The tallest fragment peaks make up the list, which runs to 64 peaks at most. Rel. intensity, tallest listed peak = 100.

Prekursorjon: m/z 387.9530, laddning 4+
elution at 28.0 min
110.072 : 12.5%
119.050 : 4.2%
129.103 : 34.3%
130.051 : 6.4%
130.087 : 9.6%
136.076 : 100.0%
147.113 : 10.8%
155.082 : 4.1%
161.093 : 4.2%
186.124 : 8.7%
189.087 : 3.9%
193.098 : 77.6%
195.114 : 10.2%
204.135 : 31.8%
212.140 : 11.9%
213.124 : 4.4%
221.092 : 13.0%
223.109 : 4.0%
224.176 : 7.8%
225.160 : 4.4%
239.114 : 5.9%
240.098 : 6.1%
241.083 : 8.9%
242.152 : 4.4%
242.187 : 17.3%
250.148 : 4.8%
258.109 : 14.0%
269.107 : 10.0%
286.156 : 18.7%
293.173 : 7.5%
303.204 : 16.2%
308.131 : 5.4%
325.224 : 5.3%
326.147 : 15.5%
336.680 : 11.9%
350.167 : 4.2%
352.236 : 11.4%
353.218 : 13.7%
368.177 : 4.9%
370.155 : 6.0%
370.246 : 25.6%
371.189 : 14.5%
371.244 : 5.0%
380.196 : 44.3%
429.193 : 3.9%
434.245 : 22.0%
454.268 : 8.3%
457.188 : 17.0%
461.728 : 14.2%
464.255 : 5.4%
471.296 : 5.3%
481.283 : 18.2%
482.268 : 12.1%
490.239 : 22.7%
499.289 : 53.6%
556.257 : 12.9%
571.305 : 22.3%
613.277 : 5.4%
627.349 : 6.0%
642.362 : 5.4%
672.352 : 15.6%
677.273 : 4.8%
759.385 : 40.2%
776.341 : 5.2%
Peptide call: KLQEAGYSTHMVGK
Conf.: very strong
Mods: none | Elemental formula: C67H109N19O21S | Cleavages seen: 12 of 13 | Source protein: Arylsulfatase I (ARSI, Q5FYB1) | Residues: 134-147 | Neutral mass: 1547.783 Da
Peaks accounted for: imm. Y = 136.076, int(GY-CO) = 193.098, b4 = 499.289, y7++ = 380.196, y7 = 759.385, y1-H2O = 129.103, y2 = 204.135, b3 = 370.246, y9++ = 490.239, y5 = 571.305, y4 = 434.245, y5++ = 286.156, b4-H2O = 481.283, b2 = 242.187, int(STHM) = 457.188, y3 = 303.204, y6 = 672.352, int(STH) = 326.147, y7-H2O++ = 371.189, y8++ = 461.728, int(QE) = 258.109, b3-NH3 = 353.218, int(GY) = 221.092, imm. H = 110.072, b4-NH3 = 482.268, y6++ = 336.680, b3-H2O = 352.236, y1 = 147.113, int(HM) = 269.107, y1-NH3 = 130.087, y2-H2O = 186.124, b2-H2O = 224.176, int(QE-H2O) = 240.098, int(THM) = 370.155, b6 = 627.349, int(TH) = 239.114, a4 = 471.296, int(HMV) = 368.177, b4++ = 250.148, int(LQ) = 242.152, b2-NH3 = 225.160, int(ST-CO) = 161.093, int(ST) = 189.087

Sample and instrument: The origin of the sample is Homo sapiens. Peptides were fragmented with HCD.